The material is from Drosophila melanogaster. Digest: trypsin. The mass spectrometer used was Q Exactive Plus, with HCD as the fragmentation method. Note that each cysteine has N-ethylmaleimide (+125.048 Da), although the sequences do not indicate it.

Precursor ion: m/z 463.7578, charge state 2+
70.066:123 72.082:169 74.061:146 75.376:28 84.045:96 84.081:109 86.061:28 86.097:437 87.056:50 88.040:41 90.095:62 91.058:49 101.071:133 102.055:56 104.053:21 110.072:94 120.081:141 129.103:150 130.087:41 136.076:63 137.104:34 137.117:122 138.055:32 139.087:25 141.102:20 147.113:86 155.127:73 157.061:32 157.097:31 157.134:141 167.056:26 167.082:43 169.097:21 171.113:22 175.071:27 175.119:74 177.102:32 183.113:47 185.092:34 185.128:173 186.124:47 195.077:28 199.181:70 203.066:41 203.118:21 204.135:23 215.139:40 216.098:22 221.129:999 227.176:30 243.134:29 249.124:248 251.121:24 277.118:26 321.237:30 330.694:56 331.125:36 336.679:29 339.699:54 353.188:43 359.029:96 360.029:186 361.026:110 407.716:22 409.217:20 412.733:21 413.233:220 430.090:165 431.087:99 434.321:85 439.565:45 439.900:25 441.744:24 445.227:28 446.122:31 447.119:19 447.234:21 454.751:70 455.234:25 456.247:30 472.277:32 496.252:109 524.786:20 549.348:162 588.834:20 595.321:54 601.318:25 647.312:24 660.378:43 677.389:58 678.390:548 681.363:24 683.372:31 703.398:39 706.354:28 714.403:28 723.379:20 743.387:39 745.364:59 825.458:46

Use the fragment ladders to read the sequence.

Precursor m/z = 463.7578, charge = 2+, neutral mass = 925.501 Da.

Reading from the C-terminal end, the y series starts at water plus a proton (19.018):
y1 185.128: +166.110 = R(+10.01)
y2 321.237: +136.109 = K(+8.01)
y3 434.321: +113.084 = L/I
y4 549.348: +115.027 = D
y5 678.390: +129.042 = E
y6 825.458: +147.068 = F
The last y ion falls 101.05 short of MH+, which corresponds to T

It matches TFEDLK[Label:13C(6)15N(2)]R[Label:13C(6)15N(4)], which is 925.499 Da by calculation. Caveat: nothing in these steps tells L from I.

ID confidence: 99%
Peak labels:
- a1, 74.061
- imm(E-H2O), 84.045
- imm(L/I), 86.097
- imm(D), 88.040
- imm(E), 102.055
- imm(F), 120.081
- y1, 185.128
- a2, 221.129
- b2, 249.124
- int. FE, 277.118
- y2, 321.237
- y5-H2O²⁺, 330.694
- y5²⁺, 339.699
- y6²⁺, 413.233
- y3, 434.321
- p-H2O²⁺, 454.751
- y4, 549.348
- y5-H2O, 660.378
- y5, 678.390
- y6, 825.458